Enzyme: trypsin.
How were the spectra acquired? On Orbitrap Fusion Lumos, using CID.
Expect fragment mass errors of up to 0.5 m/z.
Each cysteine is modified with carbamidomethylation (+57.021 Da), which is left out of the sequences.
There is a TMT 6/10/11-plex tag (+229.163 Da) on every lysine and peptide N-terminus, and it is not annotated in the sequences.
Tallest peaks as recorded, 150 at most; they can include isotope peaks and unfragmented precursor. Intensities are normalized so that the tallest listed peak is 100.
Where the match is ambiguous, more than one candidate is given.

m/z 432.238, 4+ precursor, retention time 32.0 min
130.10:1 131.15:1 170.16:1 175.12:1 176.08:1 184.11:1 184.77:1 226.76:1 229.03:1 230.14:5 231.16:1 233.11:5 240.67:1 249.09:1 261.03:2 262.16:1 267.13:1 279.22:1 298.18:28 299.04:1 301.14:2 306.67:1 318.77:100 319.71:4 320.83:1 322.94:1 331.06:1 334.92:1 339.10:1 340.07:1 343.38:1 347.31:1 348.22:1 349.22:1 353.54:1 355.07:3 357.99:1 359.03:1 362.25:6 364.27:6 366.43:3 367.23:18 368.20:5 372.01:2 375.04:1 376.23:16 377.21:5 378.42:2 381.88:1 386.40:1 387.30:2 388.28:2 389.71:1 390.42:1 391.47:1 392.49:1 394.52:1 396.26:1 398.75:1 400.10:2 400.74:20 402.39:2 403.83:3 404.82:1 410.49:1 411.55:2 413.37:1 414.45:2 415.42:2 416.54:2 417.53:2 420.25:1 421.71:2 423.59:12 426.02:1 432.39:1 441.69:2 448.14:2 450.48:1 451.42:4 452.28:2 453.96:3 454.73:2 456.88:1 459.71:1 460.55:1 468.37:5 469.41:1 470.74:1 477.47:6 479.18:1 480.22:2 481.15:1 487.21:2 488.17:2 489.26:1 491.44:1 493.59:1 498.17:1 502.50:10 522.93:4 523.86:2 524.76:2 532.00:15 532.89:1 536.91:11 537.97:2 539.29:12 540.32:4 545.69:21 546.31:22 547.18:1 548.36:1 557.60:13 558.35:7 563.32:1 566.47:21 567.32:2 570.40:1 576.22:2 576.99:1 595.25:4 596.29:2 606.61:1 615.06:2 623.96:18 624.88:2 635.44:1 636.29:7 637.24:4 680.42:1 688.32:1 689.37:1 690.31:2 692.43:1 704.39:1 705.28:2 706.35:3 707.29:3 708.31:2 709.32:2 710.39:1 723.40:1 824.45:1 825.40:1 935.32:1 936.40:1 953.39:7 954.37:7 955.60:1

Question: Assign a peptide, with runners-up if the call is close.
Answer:
  HLDQTEHPYK	0.99

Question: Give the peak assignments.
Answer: 376.23 (y1 +K) | 539.29 (y2 +Y) | 636.29 (y3 +P) | 318.77 (y3++) | 502.50 (y6++ +TEH) | 566.47 (y7++ +Q) | 623.96 (y8++ +D) | 367.23 (b1 +H) | 595.25 (b3 +LD) | 298.18 (b3++) | 953.39 (b6 +QTE) | 545.69 (b7++ +H) | 706.35 (b4-NH3) | 536.91 (b7-H2O++) | 557.60 (y7-H2O++ or y7-NH3++) | 368.20 (b1 isotope) | 377.21 (y1 isotope) | 540.32 (y2 isotope) | 596.29 (b3 isotope)

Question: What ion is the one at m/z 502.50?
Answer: Ion y6++ is the peak at m/z 502.50: the last 6 residues (TEHPYK), charge 2+.